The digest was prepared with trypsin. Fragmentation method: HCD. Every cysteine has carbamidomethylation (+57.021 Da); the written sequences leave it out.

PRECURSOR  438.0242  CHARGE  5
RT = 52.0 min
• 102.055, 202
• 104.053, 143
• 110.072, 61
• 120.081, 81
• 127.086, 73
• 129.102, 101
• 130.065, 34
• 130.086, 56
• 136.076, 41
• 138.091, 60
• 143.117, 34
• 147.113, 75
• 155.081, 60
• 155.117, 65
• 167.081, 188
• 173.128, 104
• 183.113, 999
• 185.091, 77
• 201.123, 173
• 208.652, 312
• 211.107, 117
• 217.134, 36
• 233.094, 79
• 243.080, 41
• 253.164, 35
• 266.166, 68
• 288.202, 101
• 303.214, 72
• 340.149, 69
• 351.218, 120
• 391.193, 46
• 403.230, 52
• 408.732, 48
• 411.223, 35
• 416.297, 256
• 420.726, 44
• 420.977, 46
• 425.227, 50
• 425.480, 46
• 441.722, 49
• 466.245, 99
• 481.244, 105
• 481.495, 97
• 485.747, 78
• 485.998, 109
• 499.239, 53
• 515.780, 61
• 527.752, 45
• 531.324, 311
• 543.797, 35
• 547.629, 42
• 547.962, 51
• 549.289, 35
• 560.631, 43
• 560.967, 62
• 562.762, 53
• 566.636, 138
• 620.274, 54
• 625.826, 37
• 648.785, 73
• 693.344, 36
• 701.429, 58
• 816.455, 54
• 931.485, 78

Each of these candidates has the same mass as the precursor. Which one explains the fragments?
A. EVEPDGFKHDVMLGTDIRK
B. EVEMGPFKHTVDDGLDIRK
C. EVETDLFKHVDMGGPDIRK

EVEMGPFKHTVDDGLDIRK (B). The matched b and y ions number 6 for A, 15 for B and 6 for C.

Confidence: 0.99
Fragment assignments: [(208.652, "y3(2+)"), (531.324, "y4"), (416.297, "y3"), (102.055, "a1"), (201.123, "a2"), (104.053, "immonium M"), (566.636, "y15(3+)"), (351.218, "y6(2+)"), (211.107, "b2-H2O"), (129.102, "y1-H2O"), (466.245, "y8(2+)"), (120.081, "immonium F"), (931.485, "y8"), (147.113, "y1"), (127.086, "int GP-CO"), (303.214, "y2"), (340.149, "b3-H2O"), (266.166, "y4(2+)"), (110.072, "immonium H"), (515.780, "y9(2+)"), (155.081, "int GP"), (701.429, "y6"), (130.086, "y1-NH3"), (816.455, "y7"), (547.962, "y14(3+) 13C"), (408.732, "y7(2+)"), (547.629, "y14(3+)"), (625.826, "y11-H2O(2+)")]